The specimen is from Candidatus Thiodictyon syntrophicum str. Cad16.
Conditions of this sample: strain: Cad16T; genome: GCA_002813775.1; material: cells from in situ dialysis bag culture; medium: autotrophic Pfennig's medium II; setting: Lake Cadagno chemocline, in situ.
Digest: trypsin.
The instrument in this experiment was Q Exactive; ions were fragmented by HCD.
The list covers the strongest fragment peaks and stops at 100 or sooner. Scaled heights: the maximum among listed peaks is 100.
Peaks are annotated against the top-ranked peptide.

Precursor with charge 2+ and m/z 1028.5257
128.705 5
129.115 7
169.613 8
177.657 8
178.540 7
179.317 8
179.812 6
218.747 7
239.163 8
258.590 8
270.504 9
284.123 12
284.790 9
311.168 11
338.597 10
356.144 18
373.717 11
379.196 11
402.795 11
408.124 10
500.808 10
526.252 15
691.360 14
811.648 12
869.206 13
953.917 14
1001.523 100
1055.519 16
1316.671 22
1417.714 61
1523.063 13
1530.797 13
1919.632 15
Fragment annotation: y7 = 691.360, y10 = 1001.523, y13 = 1316.671, y14 = 1417.714, y15 = 1530.797, b5 = 526.252, b10 = 1055.519, b4-H2O = 379.196, internal GPE = 284.123, internal PNV = 311.168, internal PEE = 356.144
Putative peptide: LGPEEITSDIPNVGESALSK (confidence 90%)
Modified residues: none; Formula: C88H146N22O34; Theoretical neutral mass: 2055.0372 Da; Mass error: -0.2 ppm; Intensity explained: 58%; Bond coverage: 5 of 19; Source protein: DNA-directed RNA polymerase subunit beta (rpoB, A0A2K8U4H5); Protein positions: 873-892; Taxon: Candidatus Thiodictyon; Observed mass: 2055.037 Da